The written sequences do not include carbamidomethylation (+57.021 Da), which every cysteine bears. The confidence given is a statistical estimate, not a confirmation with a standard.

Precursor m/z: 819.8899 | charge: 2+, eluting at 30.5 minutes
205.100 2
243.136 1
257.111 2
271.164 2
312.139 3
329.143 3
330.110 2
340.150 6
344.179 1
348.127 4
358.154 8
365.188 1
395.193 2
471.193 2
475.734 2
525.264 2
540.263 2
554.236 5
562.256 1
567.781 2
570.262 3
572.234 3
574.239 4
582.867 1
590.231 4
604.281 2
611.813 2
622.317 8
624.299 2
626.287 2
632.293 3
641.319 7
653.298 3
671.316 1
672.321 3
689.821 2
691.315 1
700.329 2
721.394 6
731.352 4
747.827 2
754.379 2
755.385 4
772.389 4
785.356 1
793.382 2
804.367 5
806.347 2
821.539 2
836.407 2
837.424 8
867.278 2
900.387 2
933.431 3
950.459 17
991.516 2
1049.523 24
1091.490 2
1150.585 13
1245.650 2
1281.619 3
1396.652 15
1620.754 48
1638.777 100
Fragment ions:
365.188: y3
622.317: y5
721.394: y6
836.407: y7
950.459: y8
475.734: y8(2+)
1049.523: y9
525.264: y9(2+)
1150.585: y10
1281.619: y11
641.319: y11(2+)
1396.652: y12
243.136: b2
358.154: b3
933.431: y8-NH3
689.821: y12-H2O(2+)
340.150: b3-H2O
471.193: b4-H2O
572.234: b5-H2O
671.316: b6-H2O
785.356: b7-H2O
900.387: b8-H2O
672.321: b12-H2O(2+)
1638.777: precursor
329.143: int VND
ID: ELDMTVNDVKESMK
Chance of being right: 99%
Also possible: none
Elemental formula: C67H115N17O26S2
Matched intensity: 62%
Bonds covered: 9 of 13
Source protein: RNA polymerase primary sigma factor (rpoD, Q5ICN4)
Location: 161-174
Taxon: Flavobacterium johnsoniae
Order not fixed by the main ion series: E1-L2, K10-E11, S12-K14

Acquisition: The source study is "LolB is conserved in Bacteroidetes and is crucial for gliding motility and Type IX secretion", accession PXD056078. Sample origin: Flavobacterium johnsoniae. The sample was digested using trypsin. Which instrument? timsTOF Pro.